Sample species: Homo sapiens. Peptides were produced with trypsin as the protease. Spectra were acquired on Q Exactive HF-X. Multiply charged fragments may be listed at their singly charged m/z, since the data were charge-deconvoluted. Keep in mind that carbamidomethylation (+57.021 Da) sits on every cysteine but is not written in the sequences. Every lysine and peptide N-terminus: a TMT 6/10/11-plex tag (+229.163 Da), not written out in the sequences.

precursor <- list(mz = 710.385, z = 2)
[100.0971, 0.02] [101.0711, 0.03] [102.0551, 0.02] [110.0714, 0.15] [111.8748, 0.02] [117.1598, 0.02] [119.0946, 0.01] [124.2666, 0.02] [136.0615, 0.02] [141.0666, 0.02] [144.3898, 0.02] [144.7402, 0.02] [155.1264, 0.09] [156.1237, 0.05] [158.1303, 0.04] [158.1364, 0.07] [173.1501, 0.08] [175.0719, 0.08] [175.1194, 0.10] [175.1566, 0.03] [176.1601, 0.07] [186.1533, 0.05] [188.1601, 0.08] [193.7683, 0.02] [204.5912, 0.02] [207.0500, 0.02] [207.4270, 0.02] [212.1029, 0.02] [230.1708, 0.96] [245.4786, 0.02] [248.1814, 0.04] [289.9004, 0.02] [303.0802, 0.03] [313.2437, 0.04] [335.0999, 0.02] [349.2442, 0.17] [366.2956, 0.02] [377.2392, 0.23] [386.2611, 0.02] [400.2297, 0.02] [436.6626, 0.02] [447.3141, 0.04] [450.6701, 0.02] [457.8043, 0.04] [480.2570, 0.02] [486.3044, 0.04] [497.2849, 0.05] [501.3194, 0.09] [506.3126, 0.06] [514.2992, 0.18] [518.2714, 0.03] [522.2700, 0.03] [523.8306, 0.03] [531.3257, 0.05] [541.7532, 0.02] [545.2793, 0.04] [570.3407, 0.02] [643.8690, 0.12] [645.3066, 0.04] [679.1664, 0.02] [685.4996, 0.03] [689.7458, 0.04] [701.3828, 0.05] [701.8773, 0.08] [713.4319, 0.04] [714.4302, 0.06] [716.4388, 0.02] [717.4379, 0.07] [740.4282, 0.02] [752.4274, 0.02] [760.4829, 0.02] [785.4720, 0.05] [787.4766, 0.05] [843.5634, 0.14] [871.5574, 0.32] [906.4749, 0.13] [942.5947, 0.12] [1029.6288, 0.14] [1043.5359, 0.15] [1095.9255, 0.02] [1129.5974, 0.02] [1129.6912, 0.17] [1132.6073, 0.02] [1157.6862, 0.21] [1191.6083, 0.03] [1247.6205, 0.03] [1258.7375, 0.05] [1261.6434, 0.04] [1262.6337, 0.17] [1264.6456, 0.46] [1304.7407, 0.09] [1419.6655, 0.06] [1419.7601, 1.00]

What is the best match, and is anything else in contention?
FHKASQED (very high)

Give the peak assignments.
101.07: imm(Q) | 102.06: imm(E) | 110.07: imm(H) | 230.17: cleaved tag | 349.24: a1 | 377.24: b1 | 486.30: a2 | 506.31: b5-H2O^2+ | 514.30: b2 | 522.27: y7^2+ | 570.34: b6-H2O^2+ | 643.87: b7^2+ | 701.38: p-H2O^2+ | 701.88: p-NH3^2+ | 843.56: a3 | 871.56: b3 | 906.47: y6 | 942.59: b4 | 1029.63: b5 | 1043.54: y7 | 1129.69: a6 | 1157.69: b6 | 1419.76: p

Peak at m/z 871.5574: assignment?
At m/z 871.5574 the ion is b3, which denotes the first 3 residues (FHK), charge 1+.

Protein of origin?
Nucleolar protein 56 (NOP56, O00567), residues 587 to 594.

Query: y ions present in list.
y6 and y7.